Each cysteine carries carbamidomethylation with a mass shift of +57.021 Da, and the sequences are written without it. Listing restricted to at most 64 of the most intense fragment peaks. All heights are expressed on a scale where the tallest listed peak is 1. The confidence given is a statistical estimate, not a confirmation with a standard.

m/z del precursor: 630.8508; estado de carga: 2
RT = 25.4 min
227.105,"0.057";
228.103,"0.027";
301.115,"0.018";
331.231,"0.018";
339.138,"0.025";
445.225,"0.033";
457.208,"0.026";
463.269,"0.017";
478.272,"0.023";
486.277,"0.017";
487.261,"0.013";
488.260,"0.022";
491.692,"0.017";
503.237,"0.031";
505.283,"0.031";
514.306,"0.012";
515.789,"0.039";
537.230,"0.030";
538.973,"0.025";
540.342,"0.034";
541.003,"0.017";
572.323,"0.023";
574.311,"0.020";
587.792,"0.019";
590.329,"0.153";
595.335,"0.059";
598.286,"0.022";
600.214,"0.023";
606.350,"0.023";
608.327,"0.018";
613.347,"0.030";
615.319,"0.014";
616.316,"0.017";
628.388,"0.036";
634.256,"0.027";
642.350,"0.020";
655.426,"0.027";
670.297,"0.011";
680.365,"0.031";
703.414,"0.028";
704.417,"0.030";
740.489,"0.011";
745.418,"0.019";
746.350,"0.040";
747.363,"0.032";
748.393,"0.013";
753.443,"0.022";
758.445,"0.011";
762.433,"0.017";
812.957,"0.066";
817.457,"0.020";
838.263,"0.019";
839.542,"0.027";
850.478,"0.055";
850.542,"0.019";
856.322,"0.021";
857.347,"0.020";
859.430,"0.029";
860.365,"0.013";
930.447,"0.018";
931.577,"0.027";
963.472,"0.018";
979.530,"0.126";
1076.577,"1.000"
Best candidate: ALPEFLQMIAK
Chance of being right: 0.99
Also possible: nothing close
Formula: C59H97N13O15S
Bond coverage: 7 of 10
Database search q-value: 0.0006
Protein match: Peptidase M60 domain-containing protein (Amuc_0908, B2UQK5)
Residues: 196-206
Residues whose order the peaks leave open: Q7-M8, I9-K11
Fragment matches: y9 = 1076.58, y5 = 590.33, y8 = 979.53, y10(2+) = 595.34, y7 = 850.48, internal PEFLQM = 746.35, y6 = 703.41, y3 = 331.23

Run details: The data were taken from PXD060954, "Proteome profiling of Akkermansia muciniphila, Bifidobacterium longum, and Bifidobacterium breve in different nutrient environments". Taxonomy: Akkermansia muciniphila ATCC BAA-835. Digestion protease: trypsin. Note that the instrument was timsTOF Pro.